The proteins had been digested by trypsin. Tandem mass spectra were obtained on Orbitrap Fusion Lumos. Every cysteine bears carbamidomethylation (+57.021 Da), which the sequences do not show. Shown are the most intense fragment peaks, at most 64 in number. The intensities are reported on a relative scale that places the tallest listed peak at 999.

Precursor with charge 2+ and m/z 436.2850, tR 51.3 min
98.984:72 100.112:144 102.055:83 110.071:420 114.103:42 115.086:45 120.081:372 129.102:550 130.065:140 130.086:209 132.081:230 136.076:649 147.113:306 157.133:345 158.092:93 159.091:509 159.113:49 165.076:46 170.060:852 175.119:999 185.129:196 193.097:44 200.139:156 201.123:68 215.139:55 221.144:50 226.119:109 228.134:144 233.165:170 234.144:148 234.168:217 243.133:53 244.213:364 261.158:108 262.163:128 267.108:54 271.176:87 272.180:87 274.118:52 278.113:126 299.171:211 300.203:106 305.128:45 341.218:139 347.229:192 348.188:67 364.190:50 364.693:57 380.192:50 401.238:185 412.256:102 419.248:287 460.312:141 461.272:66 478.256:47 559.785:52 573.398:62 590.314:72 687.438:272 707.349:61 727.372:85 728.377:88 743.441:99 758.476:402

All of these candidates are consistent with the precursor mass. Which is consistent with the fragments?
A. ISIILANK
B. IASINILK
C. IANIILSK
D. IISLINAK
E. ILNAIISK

C, i.e. IANIILSK. Matched b and y ions by option: 4 for A, 4 for B, 10 for C, 2 for D and 7 for E.

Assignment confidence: firm
Fragment assignments: 147.113: y1 +K, 234.144: y2 +S, 347.229: y3 +L, 460.312: y4 +I, 573.398: y5 +I, 687.438: y6 +N, 758.476: y7 +A, 185.129: b2 +IA, 299.171: b3 +N, 412.256: b4 +I, 129.102: y1-H2O, 130.086: y1-NH3, 157.133: a2, 271.176: a3, 341.218: NII internal
Further peaks fit a co-eluting peptide: WYNIHELSNK/3 at m/z 435.22, with 261.158: y2, 348.188: y3, 461.272: y4, 590.314: y5, 727.372: y6